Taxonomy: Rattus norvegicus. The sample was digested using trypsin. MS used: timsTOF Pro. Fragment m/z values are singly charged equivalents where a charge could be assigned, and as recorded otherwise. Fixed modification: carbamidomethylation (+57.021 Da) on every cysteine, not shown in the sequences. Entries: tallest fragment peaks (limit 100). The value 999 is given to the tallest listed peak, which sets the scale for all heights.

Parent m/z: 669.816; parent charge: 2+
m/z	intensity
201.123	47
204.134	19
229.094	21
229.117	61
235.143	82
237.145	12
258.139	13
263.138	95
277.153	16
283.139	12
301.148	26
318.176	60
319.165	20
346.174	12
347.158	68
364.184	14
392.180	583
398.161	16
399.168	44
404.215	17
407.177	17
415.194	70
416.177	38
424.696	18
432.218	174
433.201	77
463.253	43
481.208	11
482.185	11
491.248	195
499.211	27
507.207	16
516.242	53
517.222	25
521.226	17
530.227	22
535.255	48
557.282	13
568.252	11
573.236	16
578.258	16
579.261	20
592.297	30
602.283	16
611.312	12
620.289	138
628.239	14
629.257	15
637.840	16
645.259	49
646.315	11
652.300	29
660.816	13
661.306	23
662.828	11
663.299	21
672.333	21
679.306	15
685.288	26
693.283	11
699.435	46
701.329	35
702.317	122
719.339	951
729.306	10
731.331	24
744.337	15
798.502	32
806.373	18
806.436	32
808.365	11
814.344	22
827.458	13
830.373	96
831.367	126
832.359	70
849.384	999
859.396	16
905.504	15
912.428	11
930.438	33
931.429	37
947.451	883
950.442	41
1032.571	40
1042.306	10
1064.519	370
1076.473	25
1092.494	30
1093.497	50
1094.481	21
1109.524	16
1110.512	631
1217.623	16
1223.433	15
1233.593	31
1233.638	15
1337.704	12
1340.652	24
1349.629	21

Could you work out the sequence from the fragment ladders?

Neutral mass 1337.617 Da (precursor m/z 669.816, 2+).

y ladder as read from the C-terminus, with water plus a proton (19.018) as the base:
y2 204.134: +185.116 = a gap consistent with G + K
y3 318.176: +114.042 = N
y4 432.218: +114.042 = N
y6 719.339: +287.121 = a gap consistent with T + W
y8 947.451: +228.112 = a gap consistent with D + L/I, or E + V, or M + P
y9 1110.512: +163.061 = Y
Remaining mass between the last y ion and MH+: 228.11 = a gap consistent with D + L/I, or E + V, or M + P

b series, reading in from the N-terminus, initial value a proton (1.007):
b2 229.117: +228.110 = a gap consistent with D + L/I, or E + V, or M + P
b3 392.180: +163.063 = Y
b4 491.248: +99.068 = V
b5 620.289: +129.041 = E
b6 806.373: +186.084 = W

b 806.373 plus y 432.218 differs from the neutral mass plus two protons by 101.04 = T

The steps fix [228.110]YVEWTNN[185.116], where a mass stands for residues that they leave open.

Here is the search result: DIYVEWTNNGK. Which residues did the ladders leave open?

Gap 228.110 -> DI (228.111)
Gap 185.116 -> GK (185.116)
The whole peptide comes to 1337.625 Da, against 1337.617 measured.

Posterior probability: 99%
Peaks accounted for:
y_2 204.134
y_3 318.176
y_4 432.218
y_6 719.339
y_7^2 424.696
y_8 947.451
y_9 1110.512
b_2 229.117
b_3 392.180
b_4 491.248
b_5 620.289
b_6 806.373
y_3-NH3 301.148
y_4-NH3 415.194
y_5-NH3 516.242
y_6-H2O 701.329
y_6-NH3 702.317
y_7-H2O 830.373
y_9-NH3 1093.497
b_5-H2O 602.283
a_2 201.123
a_3 364.184
a_4 463.253
a_5 592.297
precursor-H2O^2 660.816
precursor-NH3^2 661.306
internal YV-CO 235.143
internal YV 263.138
internal IY 277.153
internal YVEW 578.258